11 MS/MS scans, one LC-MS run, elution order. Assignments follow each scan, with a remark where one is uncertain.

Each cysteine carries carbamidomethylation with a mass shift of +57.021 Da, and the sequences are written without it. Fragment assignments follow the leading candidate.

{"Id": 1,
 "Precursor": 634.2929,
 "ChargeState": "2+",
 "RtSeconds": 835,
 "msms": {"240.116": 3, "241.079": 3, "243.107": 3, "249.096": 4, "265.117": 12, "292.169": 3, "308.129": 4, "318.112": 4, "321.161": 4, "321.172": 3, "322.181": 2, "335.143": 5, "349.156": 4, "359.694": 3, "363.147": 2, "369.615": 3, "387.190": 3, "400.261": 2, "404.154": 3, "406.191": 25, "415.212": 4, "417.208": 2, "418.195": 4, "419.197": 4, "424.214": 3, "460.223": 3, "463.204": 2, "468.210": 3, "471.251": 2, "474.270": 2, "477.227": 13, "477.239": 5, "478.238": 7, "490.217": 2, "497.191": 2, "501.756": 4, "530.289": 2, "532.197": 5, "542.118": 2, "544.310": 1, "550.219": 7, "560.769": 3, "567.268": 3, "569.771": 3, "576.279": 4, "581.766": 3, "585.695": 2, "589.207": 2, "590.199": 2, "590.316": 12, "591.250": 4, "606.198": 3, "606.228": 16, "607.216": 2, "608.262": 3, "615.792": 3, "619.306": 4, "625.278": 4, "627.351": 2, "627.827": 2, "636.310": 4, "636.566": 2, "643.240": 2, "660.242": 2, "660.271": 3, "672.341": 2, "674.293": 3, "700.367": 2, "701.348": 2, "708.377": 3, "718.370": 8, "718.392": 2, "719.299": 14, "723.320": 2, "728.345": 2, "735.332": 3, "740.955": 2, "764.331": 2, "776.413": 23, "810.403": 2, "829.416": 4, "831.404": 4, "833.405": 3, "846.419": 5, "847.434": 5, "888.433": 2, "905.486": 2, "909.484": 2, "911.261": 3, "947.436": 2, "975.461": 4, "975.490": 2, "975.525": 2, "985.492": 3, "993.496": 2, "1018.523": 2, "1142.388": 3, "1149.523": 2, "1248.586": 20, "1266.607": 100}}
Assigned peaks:
406.191  y4
477.227  y5
590.316  y6
265.117  a2
718.370  y7
550.219  b4
846.419  y8
532.197  b4-18
829.416  y8-17
975.461  y9
625.278  parent-18^2+
415.212  y8-17^2+
569.771  y10^2+
660.271  b5-18
560.769  y10-18^2+
359.694  y7^2+
700.367  y7-18
701.348  y7-17
Hits:
- EYEQQLAN(+0.98)GSK: 95%

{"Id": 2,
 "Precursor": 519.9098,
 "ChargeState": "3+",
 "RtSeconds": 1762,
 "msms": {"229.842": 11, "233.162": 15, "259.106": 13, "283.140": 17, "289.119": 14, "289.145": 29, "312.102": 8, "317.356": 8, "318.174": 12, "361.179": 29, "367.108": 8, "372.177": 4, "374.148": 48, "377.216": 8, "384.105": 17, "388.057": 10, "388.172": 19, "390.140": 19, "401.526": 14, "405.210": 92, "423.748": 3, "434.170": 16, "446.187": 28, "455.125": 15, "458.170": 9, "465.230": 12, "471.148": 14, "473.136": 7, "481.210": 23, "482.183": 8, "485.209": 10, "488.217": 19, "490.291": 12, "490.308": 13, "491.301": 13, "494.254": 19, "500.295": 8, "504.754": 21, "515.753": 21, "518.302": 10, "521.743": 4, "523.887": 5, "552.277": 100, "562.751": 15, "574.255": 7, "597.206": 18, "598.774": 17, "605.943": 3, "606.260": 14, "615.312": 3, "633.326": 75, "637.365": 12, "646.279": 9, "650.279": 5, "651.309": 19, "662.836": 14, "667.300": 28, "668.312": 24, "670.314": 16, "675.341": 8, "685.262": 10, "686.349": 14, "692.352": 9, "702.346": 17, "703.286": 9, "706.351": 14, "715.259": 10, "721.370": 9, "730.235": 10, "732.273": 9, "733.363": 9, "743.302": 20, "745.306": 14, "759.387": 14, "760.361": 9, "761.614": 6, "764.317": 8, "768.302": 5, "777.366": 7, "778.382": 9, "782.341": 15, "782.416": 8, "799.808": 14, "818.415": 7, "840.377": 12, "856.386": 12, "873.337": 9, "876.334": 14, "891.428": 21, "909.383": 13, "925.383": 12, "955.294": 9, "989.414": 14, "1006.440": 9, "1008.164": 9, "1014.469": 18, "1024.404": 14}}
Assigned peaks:
552.277  y5
405.210  b3
633.326  b5
667.300  y6
891.428  b8
388.172  y4-17
702.346  b6-18
989.414  b9-17
925.383  y9
318.174  y3
518.302  b4
1006.440  b9
760.361  b7-17
377.216  a3
764.317  y7-17
500.295  b4-18
777.366  b7
650.279  y6-17
615.312  b5-18
Hits:
- KEFIDSGNDFSGNK: 99%

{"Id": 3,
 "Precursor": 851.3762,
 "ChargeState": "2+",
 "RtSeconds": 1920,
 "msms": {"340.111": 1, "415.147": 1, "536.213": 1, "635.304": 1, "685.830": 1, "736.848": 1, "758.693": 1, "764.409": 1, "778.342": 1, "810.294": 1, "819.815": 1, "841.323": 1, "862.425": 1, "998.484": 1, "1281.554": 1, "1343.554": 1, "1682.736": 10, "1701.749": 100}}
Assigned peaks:
1701.749  parent
635.304  y11^2+
685.830  y12^2+
841.323  b8
998.484  y8
415.147  b4-18
Hits:
- DN(+0.98)TTGVDHTWNGVER: 75%

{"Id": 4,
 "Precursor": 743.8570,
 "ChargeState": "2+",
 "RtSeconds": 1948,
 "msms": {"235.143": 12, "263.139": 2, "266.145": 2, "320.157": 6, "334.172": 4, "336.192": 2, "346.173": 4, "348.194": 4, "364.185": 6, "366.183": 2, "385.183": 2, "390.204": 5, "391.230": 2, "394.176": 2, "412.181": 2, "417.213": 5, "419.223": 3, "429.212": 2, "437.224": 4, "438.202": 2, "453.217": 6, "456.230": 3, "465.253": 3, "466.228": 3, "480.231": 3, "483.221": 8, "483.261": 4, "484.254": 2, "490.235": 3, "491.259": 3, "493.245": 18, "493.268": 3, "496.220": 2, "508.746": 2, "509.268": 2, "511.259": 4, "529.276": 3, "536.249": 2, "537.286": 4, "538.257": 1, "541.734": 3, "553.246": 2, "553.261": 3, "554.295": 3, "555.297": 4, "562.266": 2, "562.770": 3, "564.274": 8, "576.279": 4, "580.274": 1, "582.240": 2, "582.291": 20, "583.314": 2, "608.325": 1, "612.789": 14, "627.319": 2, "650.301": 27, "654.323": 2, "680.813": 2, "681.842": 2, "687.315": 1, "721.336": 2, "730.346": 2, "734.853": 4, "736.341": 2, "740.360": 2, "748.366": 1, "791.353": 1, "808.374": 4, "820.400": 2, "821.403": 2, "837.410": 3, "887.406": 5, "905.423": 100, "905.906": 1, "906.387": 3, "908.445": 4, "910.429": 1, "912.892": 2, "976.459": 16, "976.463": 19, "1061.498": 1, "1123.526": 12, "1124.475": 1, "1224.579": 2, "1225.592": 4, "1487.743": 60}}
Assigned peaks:
905.423  y9
650.301  y6
582.291  b5
493.245  b4-18
976.459  y10
612.789  y12^2+
1123.526  y11
235.143  a2
564.274  b5-18
364.185  b3
453.217  y9^2+
320.157  internal-TFA
887.406  y9-18
417.213  internal-TFAP
511.259  b4
808.374  y8
346.173  b3-18
348.194  internal-VTF
483.261  a4
734.853  parent-18^2+
554.295  a5
837.410  b8
553.261  y11-18^2+
336.192  a3
1224.579  y12
496.220  y4
562.266  y11^2+
553.246  y5
263.139  b2
721.336  y7
791.353  y8-17
748.366  b7-18
Hits:
- YVTFAPSAPGHDS(-18.01)R: 50%
- YVTFAPSAPGHD(-18.01)SR: 35%

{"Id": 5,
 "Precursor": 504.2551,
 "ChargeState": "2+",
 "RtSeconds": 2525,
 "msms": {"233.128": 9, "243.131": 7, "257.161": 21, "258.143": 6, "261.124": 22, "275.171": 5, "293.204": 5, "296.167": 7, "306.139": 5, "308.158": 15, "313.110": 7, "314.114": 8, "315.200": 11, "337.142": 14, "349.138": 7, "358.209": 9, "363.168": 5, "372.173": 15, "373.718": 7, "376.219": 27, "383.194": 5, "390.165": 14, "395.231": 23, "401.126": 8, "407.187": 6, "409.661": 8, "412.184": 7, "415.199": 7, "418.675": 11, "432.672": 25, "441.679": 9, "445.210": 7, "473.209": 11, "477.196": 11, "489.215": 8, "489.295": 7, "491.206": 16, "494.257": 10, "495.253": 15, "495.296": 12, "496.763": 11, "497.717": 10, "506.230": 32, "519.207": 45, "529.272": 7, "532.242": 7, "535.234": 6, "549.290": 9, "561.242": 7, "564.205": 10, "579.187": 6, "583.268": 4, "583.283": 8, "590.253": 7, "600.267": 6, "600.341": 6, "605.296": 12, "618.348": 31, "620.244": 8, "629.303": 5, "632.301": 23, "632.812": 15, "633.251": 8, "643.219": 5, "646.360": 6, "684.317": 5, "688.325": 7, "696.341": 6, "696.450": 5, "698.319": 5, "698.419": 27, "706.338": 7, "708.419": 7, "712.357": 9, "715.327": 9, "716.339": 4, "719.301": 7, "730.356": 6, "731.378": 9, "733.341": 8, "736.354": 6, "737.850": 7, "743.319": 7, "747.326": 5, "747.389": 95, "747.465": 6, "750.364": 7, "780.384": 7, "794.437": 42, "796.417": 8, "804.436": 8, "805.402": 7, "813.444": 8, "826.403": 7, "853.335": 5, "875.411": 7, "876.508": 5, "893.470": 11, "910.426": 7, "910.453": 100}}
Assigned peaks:
910.453  y7
747.389  y6
519.207  b4
618.348  y5
376.219  y3
632.301  b5
261.124  b2
257.161  y2-18
495.253  parent-18^2+
390.165  b3
233.128  a2
358.209  y3-18
715.327  b6-18
733.341  b6
730.356  y6-17
258.143  y2-17
600.341  y5-18
275.171  y2
Hits:
- PYEEITQK: 99%

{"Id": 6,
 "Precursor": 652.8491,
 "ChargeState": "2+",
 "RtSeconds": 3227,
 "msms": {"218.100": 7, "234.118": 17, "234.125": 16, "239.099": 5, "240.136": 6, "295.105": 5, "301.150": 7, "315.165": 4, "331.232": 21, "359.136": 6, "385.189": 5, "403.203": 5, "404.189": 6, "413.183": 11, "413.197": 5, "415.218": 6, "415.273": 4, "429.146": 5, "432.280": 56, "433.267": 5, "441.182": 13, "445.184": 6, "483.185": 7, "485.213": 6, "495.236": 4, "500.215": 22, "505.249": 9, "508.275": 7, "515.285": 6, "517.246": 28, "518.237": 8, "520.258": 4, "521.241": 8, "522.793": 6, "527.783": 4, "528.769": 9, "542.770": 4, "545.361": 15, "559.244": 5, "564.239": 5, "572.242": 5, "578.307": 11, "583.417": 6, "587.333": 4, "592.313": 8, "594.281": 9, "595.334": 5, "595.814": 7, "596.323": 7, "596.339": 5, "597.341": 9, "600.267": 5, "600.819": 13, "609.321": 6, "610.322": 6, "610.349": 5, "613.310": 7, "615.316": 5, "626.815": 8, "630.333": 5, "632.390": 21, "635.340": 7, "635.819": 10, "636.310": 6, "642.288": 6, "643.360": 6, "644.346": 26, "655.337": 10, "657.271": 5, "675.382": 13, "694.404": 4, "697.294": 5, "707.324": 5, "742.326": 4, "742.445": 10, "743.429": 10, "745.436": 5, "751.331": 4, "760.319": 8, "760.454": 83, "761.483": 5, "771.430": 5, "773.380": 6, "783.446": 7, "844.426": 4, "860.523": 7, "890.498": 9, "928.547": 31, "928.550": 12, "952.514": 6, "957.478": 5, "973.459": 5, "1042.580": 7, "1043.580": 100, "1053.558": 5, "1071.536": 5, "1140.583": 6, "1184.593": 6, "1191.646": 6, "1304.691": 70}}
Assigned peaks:
1043.580  y10
760.454  y7
432.280  y4
928.547  y9-18
331.232  y3
632.390  y6
234.125  a2
545.361  y5
743.429  y7-17
742.445  y7-18
760.319  b7
595.814  y11^2+
1140.583  b11-18
359.136  b3
429.146  b4-17
315.165  internal-SVQ
742.326  b7-18
Hits:
- NFN(-17.03)SVQSITLAK: 50%
- N(-17.03)FNSVQSITLAK: 25%

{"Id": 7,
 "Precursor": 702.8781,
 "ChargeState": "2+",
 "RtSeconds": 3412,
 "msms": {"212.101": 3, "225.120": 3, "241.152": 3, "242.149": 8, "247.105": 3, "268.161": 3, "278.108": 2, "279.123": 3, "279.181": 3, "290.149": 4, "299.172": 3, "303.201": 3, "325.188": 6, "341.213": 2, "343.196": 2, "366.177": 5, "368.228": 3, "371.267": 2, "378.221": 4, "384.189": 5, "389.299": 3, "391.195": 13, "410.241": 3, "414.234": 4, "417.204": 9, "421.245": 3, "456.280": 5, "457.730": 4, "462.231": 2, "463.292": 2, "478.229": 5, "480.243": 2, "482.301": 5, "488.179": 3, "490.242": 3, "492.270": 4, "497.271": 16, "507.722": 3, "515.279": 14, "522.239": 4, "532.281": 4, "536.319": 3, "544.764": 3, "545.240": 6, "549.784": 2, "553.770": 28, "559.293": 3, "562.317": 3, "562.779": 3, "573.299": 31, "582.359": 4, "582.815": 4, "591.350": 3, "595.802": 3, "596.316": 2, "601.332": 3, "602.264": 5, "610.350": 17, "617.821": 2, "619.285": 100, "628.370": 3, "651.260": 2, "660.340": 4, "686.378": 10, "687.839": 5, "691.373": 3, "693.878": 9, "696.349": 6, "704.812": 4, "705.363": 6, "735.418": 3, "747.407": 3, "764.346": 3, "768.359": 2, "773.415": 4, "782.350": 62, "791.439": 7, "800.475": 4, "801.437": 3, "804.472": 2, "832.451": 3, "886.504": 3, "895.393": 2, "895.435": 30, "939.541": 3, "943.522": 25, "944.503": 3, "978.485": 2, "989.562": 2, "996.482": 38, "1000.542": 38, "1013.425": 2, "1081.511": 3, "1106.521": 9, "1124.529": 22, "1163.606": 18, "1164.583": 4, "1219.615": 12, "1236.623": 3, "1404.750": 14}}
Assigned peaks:
1000.542  y10
573.299  y5
943.522  y9
1163.606  y11
1404.750  parent
686.378  y6
693.878  parent-18^2+
417.204  y4
242.149  b3
492.270  y10-17^2+
832.451  b9
886.504  y8
617.821  y12^2+
462.231  b5
Hits:
- GLAYGGSLIRPEAT: 99%

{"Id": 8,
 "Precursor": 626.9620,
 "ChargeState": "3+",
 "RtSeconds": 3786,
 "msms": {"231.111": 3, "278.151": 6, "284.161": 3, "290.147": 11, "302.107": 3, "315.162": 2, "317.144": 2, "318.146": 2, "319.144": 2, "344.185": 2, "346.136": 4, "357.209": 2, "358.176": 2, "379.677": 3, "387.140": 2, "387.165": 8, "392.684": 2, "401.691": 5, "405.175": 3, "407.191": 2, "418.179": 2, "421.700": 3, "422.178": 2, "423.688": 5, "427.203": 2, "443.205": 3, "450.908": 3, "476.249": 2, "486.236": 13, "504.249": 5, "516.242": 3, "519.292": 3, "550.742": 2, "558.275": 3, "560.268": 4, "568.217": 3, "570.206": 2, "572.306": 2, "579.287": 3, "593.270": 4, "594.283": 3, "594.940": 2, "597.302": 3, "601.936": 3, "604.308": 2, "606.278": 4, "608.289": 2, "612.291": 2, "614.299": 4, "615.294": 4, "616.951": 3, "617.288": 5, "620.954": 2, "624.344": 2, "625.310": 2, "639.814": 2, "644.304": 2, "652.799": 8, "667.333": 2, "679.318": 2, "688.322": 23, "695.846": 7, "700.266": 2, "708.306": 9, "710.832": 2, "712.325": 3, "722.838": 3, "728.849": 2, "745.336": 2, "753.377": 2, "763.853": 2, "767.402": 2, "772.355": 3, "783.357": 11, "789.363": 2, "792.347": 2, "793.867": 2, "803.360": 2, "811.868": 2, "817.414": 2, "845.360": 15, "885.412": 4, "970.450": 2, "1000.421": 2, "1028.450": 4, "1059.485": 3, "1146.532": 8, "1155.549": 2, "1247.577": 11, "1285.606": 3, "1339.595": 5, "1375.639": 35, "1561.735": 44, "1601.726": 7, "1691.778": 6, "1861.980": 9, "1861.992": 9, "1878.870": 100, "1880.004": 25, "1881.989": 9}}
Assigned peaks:
1878.870  parent
1375.639  y12
688.322  y12^2+
845.360  y6
486.236  b5-18
1247.577  y10
708.306  y5
652.799  y11^2+
387.165  b4-18
1146.532  y9
1601.726  b15
278.151  y2
504.249  b5
593.270  y4
614.299  b7-18
346.136  y5-17^2+
615.294  y10-18^2+
1059.485  y8
405.175  b4
772.355  y14^2+
568.217  internal-HDWE
620.954  parent-18^3+
407.191  y3
792.347  b15-18^2+
318.146  b3-18
763.853  y14-17^2+
476.249  a5
317.144  internal-AGTS
679.318  y12-18^2+
728.849  y13-18^2+
Hits:
- STFS(-18.01)VAGTSTLHDWEMK: 50%
- ST(-18.01)FSVAGTSTLHDWEMK: 20%
- S(-18.01)TFSVAGTSTLHDWEMK: 15%

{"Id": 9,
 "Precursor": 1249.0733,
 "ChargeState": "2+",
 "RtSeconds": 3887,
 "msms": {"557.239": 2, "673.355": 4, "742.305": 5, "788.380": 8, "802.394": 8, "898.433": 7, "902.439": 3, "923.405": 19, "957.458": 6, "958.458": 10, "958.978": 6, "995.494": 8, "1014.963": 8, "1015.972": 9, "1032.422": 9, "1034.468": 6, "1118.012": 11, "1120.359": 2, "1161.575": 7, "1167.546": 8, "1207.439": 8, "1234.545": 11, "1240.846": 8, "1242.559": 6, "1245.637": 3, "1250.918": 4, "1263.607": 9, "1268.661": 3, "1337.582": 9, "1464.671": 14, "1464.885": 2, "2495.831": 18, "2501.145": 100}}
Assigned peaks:
923.405  b8
1464.671  b15
1167.546  y23^2+
788.380  y7
1014.963  y20^2+
957.458  y19^2+
673.355  y6
902.439  y8
Hits:
- YTGFDPEIGGPTTAGMNN(+0.98)VQGVDR: 80%

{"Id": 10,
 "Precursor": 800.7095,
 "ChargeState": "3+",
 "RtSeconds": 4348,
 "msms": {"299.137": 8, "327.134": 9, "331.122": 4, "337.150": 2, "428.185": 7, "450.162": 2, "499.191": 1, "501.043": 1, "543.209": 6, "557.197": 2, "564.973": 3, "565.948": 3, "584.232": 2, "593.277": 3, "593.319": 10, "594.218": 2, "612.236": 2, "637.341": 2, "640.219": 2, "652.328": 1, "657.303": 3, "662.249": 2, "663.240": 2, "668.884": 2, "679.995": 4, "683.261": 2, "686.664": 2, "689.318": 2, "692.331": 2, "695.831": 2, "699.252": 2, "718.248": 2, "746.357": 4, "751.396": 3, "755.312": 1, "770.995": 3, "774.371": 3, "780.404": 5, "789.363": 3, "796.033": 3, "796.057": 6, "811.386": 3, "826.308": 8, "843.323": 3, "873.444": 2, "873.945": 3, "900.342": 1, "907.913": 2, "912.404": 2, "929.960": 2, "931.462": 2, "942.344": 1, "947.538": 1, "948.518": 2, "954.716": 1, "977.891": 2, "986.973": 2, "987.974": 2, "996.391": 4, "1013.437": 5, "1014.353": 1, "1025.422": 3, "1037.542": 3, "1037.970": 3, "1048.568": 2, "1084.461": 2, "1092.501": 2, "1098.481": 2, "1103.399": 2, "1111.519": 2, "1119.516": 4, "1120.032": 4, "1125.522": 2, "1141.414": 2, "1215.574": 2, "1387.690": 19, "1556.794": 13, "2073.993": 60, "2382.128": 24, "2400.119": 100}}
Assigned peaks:
2400.119  parent
2073.993  y18
1387.690  y12
593.319  y10^2+
327.134  b2
826.308  b6-17
299.137  a2
428.185  b3
543.209  b4
1013.437  b8
746.357  y19^3+
331.122  internal-TDN
843.323  b6
986.973  y17^2+
1048.568  y9
640.219  b5-17
900.342  b7
Hits:
- YYTDNWGIN(+0.98)SHTFNIETPVK: 75%

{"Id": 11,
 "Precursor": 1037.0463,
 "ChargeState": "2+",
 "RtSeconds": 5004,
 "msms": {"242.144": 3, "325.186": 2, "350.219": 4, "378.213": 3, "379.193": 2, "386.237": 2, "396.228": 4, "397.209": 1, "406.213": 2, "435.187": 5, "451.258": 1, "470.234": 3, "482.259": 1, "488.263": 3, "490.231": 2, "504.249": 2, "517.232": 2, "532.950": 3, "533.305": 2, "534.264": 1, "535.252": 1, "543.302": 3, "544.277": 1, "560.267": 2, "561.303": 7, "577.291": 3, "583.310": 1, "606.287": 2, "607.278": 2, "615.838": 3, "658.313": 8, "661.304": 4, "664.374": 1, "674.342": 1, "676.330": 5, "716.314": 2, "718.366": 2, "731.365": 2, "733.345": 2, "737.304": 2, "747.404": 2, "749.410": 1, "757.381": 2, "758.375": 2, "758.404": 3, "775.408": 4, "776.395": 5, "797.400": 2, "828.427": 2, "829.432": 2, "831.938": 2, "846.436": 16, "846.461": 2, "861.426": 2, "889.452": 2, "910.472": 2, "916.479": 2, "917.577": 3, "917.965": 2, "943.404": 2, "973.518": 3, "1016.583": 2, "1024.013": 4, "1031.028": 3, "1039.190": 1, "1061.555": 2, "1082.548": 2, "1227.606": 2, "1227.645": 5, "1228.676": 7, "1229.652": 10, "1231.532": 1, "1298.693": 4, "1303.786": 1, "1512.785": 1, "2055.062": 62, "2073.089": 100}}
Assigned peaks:
2073.089  parent
846.436  b8
658.313  b6-18
561.303  b5
435.187  internal-TAFD
676.330  b6
1227.645  y11
396.228  b4-18
1298.693  y12
775.408  b7
543.302  b5-18
470.234  y4
916.479  y17^2+
533.305  a5
757.381  b7-18
325.186  b3-18
829.432  b8-18 isotope
758.375  b7-17
828.427  b8-18
861.426  y7
747.404  a7
397.209  b4-17
544.277  b5-17
583.310  y5
1512.785  y14
Hits:
- QITAFDVAPAVVMFLGEHK: 90%

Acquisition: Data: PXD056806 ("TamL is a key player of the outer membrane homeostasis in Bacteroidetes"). Organism: Flavobacterium johnsoniae. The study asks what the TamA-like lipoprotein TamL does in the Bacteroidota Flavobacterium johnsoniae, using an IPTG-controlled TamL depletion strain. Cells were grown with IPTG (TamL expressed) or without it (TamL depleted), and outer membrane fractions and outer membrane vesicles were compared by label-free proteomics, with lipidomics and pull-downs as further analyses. Conditions of this sample: medium: CYE medium. Digestion protease: trypsin. Instrument of acquisition: timsTOF Pro.